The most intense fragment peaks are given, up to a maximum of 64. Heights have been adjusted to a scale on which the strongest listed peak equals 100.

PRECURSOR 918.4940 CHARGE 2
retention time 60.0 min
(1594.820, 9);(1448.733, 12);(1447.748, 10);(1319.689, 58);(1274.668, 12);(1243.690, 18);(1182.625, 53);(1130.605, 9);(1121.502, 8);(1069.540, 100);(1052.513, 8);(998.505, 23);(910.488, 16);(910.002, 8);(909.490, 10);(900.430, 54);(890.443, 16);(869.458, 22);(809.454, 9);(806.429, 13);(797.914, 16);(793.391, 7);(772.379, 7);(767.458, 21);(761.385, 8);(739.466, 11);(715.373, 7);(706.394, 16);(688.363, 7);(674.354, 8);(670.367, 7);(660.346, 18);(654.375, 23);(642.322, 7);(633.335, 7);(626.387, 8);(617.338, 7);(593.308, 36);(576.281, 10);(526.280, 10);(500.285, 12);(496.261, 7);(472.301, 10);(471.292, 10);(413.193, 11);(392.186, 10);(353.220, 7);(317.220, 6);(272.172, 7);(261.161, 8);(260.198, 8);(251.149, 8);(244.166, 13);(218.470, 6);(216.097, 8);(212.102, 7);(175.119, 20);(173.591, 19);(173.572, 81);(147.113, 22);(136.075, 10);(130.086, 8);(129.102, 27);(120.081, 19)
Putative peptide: KLFQHIAEYLPSYAR (99%)
Modifications: none | Precursor error: +0.2 ppm | Protein: Long-chain fatty acid transport protein 2 (Slc27a2, O35488) | Taxon: Mus musculus | Precursor neutral mass: 1834.973 Da | Order not fixed by the main ion series: K1-L2, S12-A14
Interpreted peaks:
* 175.12 = y1
* 496.26 = y4
* 593.31 = y5
* 706.39 = y6
* 869.46 = y7
* 998.51 = y8
* 1069.54 = y9
* 1182.63 = y10
* 1319.69 = y11
* 660.35 = y11^2
* 1447.75 = y12
* 1594.82 = y13
* 797.91 = y13^2
* 654.38 = b5
* 767.46 = b6
* 1130.61 = b9
* 1243.69 = b10
* 576.28 = y5-NH3
* 1052.51 = y9-NH3
* 715.37 = y12-H2O^2
* 500.29 = b4-NH3
* 739.47 = a6
* 909.49 = p-H2O^2
* 910.00 = p-NH3^2
* 261.16 = internal LF
* 413.19 = internal FQH
* 526.28 = internal LFQH
* 120.08 = imm(F)
* 136.08 = imm(Y)

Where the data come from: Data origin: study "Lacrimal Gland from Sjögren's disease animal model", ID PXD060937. The sample originates from Mus musculus. Sample conditions: material: lacrimal gland; strain: BALB/c; health: healthy control; time: 38 weeks of age; extract: urea lysate, S-Trap tryptic digest. The protease here was trypsin. MS instrument: Orbitrap Fusion ETD | fragmentation: HCD.